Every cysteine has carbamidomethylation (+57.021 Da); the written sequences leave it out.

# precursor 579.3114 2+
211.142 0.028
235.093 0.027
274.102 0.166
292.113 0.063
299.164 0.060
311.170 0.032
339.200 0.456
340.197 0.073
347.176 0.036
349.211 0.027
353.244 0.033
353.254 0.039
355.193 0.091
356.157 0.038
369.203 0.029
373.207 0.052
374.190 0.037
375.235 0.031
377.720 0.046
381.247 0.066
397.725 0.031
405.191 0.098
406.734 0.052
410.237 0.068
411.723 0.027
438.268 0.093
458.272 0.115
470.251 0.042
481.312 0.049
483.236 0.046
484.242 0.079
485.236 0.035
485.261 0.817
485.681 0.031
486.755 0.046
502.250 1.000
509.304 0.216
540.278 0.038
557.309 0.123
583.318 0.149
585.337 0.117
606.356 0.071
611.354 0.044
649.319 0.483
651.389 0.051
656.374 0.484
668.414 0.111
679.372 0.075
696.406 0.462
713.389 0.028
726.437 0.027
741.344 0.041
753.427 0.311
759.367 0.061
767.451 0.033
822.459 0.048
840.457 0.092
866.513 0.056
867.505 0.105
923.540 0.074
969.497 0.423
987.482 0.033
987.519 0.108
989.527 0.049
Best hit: AVPIQFPIGSE
Probability: 99%
Molecular formula: C54H84N12O16 | Calculated mass: 1156.6128 Da | Bonds covered: 7 of 10 | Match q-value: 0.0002 | Source protein: Elongation factor G (fusA, B8H414) | Position in protein: 159-169 | Measured neutral mass: 1156.608 Da | Peptide ends: one end was not made by the enzyme | Order not shown by the fragments: A1-V2, P3-I4, S10-E11
Peaks accounted for: 211.142: internal-PI; 235.093: y(2); 274.102: y(3)-H2O; 292.113: y(3); 339.200: internal-PIQ; 353.254: a(4); 381.247: b(4); 405.191: y(4); 438.268: internal-VPIQ; 481.312: a(5); 484.242: y(5)-H2O; 502.250: y(5); 509.304: b(5); 649.319: y(6); 656.374: b(6); 696.406: internal-PIQFPI; 753.427: b(7); 759.367: y(7)-H2O; 866.513: b(8); 923.540: b(9); 969.497: y(9)-H2O; 987.519: y(9)

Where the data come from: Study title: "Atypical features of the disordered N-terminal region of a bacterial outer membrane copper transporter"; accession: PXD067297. Sample origin: Caulobacter vibrioides NA1000. The enzyme used for digestion was trypsin. Instrument for these spectra: timsTOF Pro.